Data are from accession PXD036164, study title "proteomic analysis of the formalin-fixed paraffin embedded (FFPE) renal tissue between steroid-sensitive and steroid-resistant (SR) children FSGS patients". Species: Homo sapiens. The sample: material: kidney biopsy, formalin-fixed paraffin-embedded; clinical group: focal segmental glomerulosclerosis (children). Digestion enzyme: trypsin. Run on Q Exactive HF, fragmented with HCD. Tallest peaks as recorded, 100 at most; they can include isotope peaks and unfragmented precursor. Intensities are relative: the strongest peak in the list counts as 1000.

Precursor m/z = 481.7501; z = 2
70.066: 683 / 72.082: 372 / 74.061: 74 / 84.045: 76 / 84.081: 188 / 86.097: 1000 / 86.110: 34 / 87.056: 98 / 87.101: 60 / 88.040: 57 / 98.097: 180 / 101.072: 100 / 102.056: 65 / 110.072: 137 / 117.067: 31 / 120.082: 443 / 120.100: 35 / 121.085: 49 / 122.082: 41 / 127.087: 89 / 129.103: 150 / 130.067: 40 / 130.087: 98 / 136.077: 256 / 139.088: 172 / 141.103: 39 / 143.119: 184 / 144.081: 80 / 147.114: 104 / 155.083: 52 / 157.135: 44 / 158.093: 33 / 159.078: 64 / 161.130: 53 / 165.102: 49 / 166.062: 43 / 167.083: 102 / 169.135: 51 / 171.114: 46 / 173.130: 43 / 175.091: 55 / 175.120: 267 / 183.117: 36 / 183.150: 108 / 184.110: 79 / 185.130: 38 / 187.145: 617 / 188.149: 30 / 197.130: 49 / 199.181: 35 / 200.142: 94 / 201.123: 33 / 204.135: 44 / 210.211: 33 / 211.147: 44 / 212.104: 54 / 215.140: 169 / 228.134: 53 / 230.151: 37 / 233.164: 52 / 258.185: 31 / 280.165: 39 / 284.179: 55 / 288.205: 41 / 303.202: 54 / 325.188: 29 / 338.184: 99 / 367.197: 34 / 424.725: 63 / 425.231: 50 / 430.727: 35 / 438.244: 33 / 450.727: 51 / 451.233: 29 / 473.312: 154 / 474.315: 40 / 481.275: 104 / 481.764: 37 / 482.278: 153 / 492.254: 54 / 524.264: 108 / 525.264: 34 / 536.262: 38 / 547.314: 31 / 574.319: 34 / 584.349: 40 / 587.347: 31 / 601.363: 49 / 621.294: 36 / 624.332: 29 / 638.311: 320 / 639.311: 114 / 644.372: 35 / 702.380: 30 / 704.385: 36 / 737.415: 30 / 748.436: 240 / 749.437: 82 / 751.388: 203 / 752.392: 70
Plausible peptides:
1. [Carbamidomethyl]-GPLNWYR [85%]
2. another sequence or form [15%]
Error: +9.0 ppm
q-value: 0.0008
Protein match: Bifunctional epoxide hydrolase 2 (EPHX2, P34913)
Residues: 461-467
Species: Homo sapiens
Stretches of unproven order: none
Fragment annotation: 70.07 imm. P, 86.10 imm. L/I, 87.06 a1, 87.10 imm. L/I 13C, 136.08 imm. Y, 158.09 y1-NH3, 175.12 y1, 184.11 a2, 212.10 b2, 325.19 b3, 338.18 y2, 424.73 y6^2+, 425.23 y6^2+ 13C, 524.26 y3, 525.26 y3 13C, 638.31 y4, 639.31 y4 13C, 751.39 y5, 752.39 y5 13C